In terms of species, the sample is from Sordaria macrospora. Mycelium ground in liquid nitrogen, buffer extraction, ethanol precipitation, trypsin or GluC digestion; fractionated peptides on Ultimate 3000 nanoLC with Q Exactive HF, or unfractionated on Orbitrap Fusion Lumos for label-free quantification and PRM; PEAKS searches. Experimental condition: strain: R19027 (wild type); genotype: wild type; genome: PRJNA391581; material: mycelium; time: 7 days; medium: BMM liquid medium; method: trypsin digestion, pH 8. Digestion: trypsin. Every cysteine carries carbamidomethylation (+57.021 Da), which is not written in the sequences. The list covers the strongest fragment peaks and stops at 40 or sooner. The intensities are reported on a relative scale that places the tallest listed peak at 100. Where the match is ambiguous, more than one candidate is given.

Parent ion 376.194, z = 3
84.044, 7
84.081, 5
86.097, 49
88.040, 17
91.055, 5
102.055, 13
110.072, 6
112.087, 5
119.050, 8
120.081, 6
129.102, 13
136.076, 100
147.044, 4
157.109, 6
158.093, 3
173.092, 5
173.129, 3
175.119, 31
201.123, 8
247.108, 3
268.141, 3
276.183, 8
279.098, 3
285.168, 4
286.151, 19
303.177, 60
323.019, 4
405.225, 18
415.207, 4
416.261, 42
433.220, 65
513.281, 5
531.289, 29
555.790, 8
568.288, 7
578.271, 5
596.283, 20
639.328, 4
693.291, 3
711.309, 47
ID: RFEYDIQR
Posterior probability: 0.99
Modifications: none | Chemical formula: C50H75N15O15 | Theoretical neutral mass: 1125.5567 Da | Bonds covered: 5 of 7 | Source protein: ubiquitinyl hydrolase 1 (SMACR_02643, A0A8S9A397) | Measured neutral mass: 1125.560 Da | Order not fixed by the main ion series: R1-E3
Marked peaks: 136.08: imm Y, 433.22: b3, 303.18: y2, 86.10: imm L/I, 711.31: b5, 416.26: y3, 175.12: y1, 531.29: y4, 596.28: b4, 286.15: y2-NH3, 405.23: a3, 88.04: imm D, 102.06: imm E, 276.18: a2, 568.29: a4, 84.04: imm E-H2O, 157.11: y1-H2O, 120.08: imm F, 578.27: b4-H2O, 112.09: imm R-NH3, 513.28: y4-H2O, 415.21: b3-H2O, 285.17: y2-H2O, 158.09: y1-NH3, 279.10: int YD